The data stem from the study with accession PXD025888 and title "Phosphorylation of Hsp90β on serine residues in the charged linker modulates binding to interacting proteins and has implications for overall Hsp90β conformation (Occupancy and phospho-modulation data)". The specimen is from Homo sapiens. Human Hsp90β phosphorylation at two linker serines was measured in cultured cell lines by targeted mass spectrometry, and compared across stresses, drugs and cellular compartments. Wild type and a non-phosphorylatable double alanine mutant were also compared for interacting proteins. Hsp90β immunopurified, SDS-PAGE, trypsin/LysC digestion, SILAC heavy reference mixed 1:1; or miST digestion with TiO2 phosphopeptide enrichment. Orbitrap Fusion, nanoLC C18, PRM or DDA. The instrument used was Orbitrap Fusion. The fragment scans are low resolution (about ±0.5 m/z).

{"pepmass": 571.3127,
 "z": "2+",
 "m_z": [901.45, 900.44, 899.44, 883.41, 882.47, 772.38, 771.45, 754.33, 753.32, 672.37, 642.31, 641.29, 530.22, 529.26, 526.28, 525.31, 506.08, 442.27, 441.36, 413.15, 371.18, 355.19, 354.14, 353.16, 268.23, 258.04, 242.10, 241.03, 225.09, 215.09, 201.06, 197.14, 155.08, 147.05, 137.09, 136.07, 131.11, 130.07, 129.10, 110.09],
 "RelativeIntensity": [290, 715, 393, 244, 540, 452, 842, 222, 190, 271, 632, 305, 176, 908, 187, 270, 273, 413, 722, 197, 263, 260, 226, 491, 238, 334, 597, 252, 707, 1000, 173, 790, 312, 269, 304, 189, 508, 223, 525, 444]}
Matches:
- ELQELSSSIK[Label:13C(6)15N(2)] 0.99
Modified residues: a heavy SILAC label on K10; Bond coverage: 8 of 9; Species: Homo sapiens; Precursor neutral mass: 1140.611 Da; Residues whose order the peaks leave open: E1-L2
Assigned peaks:
137.09  y1-H2O+
155.08  y1+
215.09  a2+
225.09  b2-H2O+
268.23  y2+
353.16  b3-H2O+
355.19  y3+
371.18  b3+
442.27  y4+
529.26  y5+
530.22  y5+ M+1
642.31  y6+
753.32  y7-H2O+
754.33  y7-NH3+
771.45  y7+
772.38  y7+ M+1
899.44  y8+